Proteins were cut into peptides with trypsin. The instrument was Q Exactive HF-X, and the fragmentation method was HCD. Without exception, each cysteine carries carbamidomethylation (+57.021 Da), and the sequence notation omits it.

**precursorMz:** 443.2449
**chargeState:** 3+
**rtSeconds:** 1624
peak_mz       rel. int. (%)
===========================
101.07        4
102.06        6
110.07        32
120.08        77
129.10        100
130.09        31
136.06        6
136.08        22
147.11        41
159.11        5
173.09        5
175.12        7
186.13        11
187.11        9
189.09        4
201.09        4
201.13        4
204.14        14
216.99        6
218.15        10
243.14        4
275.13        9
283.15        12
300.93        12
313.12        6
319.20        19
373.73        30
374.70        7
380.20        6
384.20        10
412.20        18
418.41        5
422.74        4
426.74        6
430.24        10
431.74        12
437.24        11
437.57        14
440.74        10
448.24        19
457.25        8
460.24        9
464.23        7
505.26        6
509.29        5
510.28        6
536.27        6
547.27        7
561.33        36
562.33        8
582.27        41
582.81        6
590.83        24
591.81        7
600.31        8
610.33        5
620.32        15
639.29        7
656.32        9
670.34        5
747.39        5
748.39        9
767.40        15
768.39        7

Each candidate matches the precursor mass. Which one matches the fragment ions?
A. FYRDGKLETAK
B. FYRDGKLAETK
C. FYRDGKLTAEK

FYRDGKLETAK, choice A.

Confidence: 0.99
Identified fragments:
m/z 102.06: E immonium
m/z 120.08: F immonium
m/z 129.10: y1-H2O
m/z 130.09: y1-NH3
m/z 136.08: Y immonium
m/z 147.11: y1
m/z 173.09: internal-TA
m/z 186.13: internal-GK
m/z 201.13: y2-NH3
m/z 218.15: y2
m/z 243.14: internal-LE
m/z 283.15: a2
m/z 319.20: y3
m/z 373.73: y7²⁺
m/z 384.20: b6²⁺
m/z 422.74: y8-NH3²⁺
m/z 430.24: y4-H2O
m/z 431.74: b7-H2O²⁺
m/z 437.24: precursor-H2O³⁺
m/z 437.57: precursor-NH3³⁺
m/z 440.74: b7²⁺
m/z 448.24: y4
m/z 505.26: b8²⁺
m/z 547.27: b9-NH3²⁺
m/z 561.33: y5
m/z 582.27: b4
m/z 590.83: y10²⁺
m/z 639.29: b5
m/z 767.40: b6